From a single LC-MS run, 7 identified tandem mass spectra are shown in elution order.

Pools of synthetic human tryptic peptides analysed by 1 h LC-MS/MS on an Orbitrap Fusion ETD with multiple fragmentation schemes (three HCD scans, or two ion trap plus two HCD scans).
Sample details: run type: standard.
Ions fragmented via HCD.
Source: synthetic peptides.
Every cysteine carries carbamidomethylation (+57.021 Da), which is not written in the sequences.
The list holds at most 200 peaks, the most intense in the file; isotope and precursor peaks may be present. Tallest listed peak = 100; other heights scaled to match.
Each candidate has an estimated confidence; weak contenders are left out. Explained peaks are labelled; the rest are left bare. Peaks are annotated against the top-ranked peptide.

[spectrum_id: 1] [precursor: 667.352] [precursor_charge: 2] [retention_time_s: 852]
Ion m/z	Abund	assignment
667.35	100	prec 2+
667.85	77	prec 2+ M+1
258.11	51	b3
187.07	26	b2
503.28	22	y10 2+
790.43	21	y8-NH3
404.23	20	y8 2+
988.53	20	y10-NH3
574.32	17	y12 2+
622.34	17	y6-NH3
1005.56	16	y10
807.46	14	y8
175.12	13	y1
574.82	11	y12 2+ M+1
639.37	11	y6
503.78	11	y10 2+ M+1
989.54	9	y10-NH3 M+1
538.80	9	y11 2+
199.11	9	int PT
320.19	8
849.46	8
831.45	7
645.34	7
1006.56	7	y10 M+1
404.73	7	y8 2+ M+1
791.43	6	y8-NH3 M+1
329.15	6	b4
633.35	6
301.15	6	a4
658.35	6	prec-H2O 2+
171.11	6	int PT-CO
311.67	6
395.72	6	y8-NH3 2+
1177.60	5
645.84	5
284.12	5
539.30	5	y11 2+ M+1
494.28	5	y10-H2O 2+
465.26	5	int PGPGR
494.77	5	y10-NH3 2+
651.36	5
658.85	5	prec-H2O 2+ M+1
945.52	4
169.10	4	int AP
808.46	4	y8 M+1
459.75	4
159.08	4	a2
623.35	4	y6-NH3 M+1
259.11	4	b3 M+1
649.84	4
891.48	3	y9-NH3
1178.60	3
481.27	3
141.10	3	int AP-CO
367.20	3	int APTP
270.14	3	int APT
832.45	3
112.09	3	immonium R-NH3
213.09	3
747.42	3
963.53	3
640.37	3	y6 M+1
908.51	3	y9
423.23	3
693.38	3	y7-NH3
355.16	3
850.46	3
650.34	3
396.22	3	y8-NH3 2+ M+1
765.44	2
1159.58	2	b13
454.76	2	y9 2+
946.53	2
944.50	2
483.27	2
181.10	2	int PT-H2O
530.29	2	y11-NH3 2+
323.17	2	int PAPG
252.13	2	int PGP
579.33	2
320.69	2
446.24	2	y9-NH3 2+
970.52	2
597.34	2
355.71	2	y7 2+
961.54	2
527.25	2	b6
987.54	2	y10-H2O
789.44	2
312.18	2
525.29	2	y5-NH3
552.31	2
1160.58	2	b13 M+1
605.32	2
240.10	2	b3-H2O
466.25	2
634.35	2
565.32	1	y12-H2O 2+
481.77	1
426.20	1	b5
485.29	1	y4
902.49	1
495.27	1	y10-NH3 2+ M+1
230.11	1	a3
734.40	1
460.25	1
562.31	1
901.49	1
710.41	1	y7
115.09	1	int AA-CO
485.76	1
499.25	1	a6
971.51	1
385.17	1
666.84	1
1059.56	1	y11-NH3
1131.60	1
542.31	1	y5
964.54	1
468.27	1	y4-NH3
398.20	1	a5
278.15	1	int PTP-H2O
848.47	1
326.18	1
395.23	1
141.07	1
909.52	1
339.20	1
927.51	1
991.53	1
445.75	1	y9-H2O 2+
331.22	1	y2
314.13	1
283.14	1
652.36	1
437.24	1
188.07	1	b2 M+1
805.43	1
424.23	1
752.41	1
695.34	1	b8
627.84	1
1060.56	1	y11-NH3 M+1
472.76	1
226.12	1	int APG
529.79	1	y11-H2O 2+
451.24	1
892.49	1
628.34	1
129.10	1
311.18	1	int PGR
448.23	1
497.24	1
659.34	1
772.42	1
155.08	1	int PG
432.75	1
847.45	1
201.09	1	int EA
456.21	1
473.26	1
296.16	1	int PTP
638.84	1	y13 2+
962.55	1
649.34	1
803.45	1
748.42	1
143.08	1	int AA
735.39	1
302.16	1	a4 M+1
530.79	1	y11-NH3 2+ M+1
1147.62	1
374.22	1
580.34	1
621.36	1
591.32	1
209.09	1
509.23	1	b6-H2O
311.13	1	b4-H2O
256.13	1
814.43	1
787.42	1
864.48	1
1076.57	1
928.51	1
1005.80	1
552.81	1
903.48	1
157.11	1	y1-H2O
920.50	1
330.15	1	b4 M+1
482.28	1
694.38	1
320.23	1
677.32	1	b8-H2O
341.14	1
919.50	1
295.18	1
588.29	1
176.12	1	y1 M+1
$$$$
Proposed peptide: GEAAPTPAPGPGRR
Match probability: 0.99
Chemical formula: C56H92N20O18
Intensity explained: 77%
Measured neutral mass: 1332.689 Da
Order taken from the database: P11-G12

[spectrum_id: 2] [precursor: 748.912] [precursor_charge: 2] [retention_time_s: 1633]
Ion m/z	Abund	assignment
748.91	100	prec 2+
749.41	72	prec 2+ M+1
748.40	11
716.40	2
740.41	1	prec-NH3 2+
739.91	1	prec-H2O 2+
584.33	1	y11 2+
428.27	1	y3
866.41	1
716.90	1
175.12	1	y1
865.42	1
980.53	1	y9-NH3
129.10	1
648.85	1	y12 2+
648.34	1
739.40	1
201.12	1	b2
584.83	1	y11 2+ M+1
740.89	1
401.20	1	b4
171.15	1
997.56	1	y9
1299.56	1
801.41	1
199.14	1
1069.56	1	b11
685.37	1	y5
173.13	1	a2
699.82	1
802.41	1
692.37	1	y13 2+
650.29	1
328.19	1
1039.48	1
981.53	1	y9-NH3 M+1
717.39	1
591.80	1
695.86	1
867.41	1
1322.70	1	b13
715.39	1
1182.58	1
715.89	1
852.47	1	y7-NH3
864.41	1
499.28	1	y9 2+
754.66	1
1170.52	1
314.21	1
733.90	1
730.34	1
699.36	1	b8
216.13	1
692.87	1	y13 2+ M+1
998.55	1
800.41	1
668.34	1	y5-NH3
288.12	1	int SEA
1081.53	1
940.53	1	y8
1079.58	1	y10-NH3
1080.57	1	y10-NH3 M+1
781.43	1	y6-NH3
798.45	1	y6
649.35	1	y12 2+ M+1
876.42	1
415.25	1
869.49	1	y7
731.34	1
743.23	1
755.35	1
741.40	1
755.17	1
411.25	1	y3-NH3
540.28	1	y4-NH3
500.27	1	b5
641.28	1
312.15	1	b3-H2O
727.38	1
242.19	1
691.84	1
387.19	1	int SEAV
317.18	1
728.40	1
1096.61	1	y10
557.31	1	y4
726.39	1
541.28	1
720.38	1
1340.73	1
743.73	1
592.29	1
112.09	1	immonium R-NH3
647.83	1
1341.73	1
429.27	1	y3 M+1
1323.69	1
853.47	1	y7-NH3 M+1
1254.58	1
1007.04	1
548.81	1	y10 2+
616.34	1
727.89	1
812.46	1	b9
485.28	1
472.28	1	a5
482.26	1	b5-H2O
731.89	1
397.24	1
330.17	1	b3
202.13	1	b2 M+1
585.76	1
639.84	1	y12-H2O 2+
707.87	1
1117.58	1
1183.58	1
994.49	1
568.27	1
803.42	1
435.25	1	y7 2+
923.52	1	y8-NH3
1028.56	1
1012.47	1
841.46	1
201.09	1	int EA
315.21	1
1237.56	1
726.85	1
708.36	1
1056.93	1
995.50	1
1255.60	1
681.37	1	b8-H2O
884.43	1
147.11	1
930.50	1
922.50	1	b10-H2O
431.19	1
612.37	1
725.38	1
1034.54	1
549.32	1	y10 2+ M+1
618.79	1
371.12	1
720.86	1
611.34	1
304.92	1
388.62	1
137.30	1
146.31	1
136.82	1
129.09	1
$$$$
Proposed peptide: LSEAVGAALQEPRR
Match probability: 0.99
Chemical formula: C63H109N21O21
Intensity explained: 86%
Measured neutral mass: 1495.809 Da
Order taken from the database: P12-R13

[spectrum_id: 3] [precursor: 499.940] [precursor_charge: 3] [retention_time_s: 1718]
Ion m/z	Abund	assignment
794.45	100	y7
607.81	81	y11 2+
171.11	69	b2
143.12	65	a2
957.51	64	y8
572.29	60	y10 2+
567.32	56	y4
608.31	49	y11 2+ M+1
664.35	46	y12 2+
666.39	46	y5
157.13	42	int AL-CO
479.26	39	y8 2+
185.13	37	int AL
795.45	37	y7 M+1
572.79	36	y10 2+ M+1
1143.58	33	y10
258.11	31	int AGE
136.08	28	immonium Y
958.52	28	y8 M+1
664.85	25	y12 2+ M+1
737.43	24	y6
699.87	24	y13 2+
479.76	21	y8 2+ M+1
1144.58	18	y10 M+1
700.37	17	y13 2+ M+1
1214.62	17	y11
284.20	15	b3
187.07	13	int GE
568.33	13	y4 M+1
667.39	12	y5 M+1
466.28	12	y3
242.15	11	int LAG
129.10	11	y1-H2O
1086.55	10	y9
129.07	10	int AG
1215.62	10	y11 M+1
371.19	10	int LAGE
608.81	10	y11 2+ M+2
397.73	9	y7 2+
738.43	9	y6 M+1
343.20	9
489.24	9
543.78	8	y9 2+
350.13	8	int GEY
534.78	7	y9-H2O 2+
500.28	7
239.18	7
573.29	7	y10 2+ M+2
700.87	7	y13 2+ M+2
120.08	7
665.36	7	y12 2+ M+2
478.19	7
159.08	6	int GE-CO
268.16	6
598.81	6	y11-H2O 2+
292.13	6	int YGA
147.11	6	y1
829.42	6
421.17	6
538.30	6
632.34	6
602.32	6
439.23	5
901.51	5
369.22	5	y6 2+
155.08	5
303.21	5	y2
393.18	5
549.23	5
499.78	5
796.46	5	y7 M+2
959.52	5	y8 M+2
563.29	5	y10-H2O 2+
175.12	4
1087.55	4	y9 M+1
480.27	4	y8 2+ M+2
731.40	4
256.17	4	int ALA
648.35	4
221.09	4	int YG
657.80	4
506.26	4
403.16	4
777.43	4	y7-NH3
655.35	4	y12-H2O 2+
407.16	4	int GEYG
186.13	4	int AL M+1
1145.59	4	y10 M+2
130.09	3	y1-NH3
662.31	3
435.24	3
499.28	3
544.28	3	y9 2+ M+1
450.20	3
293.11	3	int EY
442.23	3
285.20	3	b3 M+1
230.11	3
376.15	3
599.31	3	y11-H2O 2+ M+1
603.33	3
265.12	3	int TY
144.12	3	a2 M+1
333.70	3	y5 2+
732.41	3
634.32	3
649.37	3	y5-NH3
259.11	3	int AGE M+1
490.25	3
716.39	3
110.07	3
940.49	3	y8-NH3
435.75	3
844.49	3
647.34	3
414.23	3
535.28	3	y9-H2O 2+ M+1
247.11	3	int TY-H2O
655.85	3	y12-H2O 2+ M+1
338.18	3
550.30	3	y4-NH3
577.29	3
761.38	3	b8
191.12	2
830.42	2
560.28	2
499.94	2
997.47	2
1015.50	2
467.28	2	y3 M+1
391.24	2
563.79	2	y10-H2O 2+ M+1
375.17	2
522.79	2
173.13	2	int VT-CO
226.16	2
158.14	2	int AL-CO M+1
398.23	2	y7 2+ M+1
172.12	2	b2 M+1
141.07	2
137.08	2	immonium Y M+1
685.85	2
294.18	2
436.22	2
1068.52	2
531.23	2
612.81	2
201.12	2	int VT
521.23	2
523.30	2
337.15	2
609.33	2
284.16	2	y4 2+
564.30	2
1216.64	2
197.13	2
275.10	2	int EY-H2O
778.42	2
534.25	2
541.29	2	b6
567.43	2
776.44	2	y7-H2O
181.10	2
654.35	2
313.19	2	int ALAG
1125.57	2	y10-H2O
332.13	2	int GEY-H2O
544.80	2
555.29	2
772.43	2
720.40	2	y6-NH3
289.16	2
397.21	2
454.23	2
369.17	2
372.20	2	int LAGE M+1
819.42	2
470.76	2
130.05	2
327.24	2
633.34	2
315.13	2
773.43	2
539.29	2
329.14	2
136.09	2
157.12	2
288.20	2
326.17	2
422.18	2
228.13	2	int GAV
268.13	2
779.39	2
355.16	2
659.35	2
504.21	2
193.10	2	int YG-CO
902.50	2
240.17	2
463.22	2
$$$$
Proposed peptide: VALAGEYGAVTYRK
Match probability: 0.99
Chemical formula: C68H108N18O20
Intensity explained: 83%
Measured neutral mass: 1496.798 Da
Order taken from the database: none

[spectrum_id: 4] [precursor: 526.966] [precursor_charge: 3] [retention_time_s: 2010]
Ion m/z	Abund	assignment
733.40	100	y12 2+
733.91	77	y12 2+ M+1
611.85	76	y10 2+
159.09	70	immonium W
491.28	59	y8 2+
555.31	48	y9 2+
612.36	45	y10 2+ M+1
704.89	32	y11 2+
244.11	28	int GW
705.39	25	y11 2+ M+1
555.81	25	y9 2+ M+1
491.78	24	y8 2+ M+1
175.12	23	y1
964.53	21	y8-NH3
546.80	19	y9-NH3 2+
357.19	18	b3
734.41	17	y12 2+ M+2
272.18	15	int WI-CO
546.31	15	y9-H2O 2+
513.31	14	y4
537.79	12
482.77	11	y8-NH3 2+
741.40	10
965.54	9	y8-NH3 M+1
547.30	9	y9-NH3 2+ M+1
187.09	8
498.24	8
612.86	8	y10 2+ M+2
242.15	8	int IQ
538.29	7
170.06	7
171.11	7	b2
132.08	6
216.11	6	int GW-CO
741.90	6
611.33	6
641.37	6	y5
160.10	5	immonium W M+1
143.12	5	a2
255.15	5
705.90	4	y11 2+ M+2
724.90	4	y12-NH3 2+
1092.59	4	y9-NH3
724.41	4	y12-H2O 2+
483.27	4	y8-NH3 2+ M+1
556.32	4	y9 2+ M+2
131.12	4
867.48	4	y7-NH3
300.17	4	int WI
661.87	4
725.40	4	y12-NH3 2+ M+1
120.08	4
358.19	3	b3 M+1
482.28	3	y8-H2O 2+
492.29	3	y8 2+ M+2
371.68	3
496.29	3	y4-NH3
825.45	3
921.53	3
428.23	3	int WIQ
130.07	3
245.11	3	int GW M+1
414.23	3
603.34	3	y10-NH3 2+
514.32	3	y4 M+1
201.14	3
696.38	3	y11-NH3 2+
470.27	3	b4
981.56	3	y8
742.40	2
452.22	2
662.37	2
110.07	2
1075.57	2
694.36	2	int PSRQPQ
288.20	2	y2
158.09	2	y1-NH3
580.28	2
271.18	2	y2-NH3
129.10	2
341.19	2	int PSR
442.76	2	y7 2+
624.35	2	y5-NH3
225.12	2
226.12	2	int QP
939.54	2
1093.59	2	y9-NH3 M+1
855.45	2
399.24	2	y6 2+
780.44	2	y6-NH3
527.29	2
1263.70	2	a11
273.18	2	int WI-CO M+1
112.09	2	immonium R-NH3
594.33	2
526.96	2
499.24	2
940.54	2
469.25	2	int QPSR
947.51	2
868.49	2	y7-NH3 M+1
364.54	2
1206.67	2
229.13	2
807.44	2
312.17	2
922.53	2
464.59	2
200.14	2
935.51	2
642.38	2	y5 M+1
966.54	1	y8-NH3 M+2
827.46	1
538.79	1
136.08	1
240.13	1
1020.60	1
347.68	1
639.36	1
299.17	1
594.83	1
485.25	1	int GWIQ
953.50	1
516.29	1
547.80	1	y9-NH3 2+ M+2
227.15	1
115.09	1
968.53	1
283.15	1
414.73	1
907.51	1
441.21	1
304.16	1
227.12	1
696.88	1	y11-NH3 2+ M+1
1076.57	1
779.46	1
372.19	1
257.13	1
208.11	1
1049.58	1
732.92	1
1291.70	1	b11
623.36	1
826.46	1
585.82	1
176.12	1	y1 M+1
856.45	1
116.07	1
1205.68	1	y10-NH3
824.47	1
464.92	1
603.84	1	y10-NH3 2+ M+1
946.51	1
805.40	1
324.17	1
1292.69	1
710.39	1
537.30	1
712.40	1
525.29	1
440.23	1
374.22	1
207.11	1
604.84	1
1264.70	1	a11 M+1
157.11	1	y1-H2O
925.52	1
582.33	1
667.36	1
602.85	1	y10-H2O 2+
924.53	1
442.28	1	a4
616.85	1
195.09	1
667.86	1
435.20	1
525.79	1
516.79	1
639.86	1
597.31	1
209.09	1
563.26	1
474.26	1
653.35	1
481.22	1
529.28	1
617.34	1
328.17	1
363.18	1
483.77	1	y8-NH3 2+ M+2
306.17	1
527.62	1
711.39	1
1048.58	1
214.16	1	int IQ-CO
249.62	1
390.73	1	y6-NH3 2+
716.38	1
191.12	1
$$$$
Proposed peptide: LGWIQPSRQPQLR
Match probability: 0.99
Chemical formula: C71H115N23O18
Intensity explained: 81%
Measured neutral mass: 1577.876 Da
Order taken from the database: P10-Q11

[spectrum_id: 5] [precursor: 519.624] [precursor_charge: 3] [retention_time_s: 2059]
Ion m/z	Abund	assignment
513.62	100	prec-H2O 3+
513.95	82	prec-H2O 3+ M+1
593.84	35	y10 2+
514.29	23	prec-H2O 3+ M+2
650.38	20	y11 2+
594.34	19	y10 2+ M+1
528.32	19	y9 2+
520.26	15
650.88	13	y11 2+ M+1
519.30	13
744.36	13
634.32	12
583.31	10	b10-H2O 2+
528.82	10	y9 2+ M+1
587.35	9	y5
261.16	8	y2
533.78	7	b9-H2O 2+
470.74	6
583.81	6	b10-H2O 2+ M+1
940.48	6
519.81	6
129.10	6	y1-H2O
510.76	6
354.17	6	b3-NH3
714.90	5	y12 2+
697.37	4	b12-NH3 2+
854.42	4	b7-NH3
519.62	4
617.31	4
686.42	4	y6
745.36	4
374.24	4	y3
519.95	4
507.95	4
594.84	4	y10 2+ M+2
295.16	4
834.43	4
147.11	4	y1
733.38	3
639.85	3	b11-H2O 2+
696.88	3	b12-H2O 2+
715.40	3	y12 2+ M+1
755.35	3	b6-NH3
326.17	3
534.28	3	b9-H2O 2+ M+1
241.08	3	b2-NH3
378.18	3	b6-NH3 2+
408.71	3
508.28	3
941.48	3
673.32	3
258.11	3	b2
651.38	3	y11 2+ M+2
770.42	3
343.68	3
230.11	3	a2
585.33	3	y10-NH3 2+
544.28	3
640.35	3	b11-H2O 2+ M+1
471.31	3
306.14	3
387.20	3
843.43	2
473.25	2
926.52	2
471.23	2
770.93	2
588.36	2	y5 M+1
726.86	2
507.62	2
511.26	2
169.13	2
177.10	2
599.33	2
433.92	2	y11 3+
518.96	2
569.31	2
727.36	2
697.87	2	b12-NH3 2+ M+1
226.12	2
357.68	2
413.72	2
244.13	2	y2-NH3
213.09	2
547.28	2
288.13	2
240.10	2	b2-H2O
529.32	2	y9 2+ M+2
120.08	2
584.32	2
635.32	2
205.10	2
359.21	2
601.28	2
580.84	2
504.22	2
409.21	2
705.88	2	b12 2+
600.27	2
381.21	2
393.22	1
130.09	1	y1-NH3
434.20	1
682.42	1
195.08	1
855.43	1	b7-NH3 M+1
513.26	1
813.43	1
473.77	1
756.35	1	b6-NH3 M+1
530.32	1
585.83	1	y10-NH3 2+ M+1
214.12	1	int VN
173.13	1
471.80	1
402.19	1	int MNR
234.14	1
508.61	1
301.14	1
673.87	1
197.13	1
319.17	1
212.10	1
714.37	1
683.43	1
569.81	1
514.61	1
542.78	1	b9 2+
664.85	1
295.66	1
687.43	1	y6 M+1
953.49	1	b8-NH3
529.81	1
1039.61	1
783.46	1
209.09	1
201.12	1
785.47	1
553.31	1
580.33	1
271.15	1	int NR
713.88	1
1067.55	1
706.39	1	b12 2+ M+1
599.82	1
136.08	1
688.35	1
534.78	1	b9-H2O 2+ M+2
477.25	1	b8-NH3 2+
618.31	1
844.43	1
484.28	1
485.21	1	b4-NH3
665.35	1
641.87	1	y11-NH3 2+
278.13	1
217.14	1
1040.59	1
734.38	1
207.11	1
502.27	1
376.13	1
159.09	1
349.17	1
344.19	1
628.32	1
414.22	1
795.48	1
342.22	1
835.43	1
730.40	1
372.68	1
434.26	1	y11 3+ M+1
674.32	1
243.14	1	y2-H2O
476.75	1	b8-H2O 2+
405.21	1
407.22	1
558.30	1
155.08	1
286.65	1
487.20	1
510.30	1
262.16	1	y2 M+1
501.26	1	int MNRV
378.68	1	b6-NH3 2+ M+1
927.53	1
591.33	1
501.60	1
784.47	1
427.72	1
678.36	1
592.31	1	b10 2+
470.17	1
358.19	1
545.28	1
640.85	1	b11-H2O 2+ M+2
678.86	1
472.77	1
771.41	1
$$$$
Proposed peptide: QEIMNRVVNVINK
Match probability: 0.99
Chemical formula: C66H117N21O20S
Intensity explained: 63%
Measured neutral mass: 1555.850 Da
Order taken from the database: N5-V7

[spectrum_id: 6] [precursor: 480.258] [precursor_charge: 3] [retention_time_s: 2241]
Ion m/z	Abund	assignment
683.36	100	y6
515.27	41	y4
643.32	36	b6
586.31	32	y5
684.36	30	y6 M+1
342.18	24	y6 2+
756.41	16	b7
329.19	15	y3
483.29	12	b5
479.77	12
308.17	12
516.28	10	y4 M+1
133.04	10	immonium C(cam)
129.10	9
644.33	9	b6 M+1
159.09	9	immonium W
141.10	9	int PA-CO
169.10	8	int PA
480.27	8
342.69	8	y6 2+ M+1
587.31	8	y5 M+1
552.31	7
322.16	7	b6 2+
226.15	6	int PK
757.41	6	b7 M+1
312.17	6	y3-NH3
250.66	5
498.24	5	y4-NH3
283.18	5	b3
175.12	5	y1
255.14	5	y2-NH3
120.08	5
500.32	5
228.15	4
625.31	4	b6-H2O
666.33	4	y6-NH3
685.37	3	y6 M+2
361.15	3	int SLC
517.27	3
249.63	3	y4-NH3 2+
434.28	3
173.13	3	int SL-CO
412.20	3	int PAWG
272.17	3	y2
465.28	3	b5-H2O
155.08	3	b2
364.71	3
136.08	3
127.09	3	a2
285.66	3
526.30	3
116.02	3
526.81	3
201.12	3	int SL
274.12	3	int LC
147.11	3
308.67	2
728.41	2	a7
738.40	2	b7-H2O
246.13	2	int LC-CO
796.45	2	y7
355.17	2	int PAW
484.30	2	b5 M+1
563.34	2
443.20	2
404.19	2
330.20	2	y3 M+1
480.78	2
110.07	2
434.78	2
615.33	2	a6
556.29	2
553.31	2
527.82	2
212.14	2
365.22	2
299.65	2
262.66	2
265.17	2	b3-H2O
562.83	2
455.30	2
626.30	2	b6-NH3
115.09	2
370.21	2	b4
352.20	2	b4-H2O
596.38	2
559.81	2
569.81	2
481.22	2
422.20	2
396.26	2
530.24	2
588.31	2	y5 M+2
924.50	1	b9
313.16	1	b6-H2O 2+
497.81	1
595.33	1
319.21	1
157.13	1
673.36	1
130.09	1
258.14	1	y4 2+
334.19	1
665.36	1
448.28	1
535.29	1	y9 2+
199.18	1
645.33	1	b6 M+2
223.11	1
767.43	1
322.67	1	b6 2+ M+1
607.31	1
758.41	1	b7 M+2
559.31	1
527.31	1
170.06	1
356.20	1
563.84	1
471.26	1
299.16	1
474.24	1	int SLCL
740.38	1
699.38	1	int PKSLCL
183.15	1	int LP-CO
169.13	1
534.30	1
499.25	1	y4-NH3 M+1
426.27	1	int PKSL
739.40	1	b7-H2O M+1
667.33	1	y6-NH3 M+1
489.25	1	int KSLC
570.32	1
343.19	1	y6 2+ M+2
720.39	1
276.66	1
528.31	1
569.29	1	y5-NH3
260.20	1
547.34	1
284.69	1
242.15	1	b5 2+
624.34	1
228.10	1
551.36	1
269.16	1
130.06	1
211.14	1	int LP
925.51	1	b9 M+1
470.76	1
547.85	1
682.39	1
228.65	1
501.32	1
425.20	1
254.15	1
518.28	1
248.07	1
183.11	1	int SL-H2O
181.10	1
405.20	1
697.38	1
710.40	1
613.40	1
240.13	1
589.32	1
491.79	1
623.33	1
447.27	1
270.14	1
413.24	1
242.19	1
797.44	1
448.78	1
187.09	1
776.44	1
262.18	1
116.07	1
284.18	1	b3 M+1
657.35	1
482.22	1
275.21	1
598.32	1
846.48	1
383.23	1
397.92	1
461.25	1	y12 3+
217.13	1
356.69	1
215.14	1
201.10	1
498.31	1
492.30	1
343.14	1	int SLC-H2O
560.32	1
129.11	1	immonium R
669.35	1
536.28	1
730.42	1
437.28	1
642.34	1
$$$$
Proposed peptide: GPKSLCLPAWGPR
Match probability: 0.99
Chemical formula: C65H103N19O16S
Intensity explained: 71%
Measured neutral mass: 1437.752 Da
Order taken from the database: none

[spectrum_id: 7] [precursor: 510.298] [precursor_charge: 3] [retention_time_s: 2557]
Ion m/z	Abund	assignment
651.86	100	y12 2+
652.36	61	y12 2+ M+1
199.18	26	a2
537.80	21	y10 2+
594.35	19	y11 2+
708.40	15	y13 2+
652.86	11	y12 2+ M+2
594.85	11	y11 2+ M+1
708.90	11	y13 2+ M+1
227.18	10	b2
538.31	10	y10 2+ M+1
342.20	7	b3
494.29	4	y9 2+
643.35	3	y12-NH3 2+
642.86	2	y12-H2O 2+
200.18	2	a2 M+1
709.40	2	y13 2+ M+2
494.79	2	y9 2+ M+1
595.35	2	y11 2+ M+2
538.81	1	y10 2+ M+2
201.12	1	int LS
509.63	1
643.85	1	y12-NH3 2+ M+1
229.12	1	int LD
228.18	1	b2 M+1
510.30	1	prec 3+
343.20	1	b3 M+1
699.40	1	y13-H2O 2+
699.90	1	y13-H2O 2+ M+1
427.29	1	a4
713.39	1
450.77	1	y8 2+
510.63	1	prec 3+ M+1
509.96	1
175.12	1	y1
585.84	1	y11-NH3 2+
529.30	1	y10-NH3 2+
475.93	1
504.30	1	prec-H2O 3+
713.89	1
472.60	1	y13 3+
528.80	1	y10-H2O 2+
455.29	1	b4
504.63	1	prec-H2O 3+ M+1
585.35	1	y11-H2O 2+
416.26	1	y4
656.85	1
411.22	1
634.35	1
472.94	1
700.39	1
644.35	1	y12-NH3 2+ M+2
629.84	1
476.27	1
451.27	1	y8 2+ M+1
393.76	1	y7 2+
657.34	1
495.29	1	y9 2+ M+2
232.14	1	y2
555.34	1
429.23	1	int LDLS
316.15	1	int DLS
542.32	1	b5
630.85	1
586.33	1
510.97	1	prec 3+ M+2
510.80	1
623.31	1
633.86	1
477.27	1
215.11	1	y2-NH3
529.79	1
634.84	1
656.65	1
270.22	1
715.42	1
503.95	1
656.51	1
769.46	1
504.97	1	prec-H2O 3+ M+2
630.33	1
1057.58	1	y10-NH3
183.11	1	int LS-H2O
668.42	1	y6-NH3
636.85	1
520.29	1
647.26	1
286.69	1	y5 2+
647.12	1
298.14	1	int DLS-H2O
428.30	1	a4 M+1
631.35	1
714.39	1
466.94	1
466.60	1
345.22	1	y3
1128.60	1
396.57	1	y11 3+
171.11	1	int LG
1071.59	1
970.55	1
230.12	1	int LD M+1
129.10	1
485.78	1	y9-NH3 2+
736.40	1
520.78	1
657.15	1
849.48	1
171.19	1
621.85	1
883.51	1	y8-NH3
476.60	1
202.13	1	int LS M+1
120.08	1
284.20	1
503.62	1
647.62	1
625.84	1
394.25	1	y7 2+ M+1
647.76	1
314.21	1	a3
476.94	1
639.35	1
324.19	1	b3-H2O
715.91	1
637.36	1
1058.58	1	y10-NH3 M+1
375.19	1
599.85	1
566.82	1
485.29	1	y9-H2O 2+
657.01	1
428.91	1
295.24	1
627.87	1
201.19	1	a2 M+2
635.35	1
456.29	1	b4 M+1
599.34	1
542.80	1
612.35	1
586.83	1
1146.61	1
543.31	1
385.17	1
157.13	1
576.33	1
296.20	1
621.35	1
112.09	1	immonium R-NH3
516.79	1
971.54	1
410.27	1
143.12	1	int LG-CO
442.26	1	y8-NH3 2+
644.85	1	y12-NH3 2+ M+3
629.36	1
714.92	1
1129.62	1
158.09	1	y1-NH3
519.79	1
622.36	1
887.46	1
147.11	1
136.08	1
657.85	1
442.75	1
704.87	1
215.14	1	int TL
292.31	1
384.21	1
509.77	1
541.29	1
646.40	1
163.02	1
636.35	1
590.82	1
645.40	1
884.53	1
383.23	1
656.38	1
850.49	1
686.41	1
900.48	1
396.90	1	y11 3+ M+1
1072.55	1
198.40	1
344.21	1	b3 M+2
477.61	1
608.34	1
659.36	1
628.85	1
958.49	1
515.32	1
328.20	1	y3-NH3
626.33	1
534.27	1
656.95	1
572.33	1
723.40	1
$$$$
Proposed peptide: LLDLSSNTLRALGR
Match probability: 0.90
Chemical formula: C65H117N21O21
Intensity explained: 96%
Measured neutral mass: 1527.872 Da
Order taken from the database: T8-L9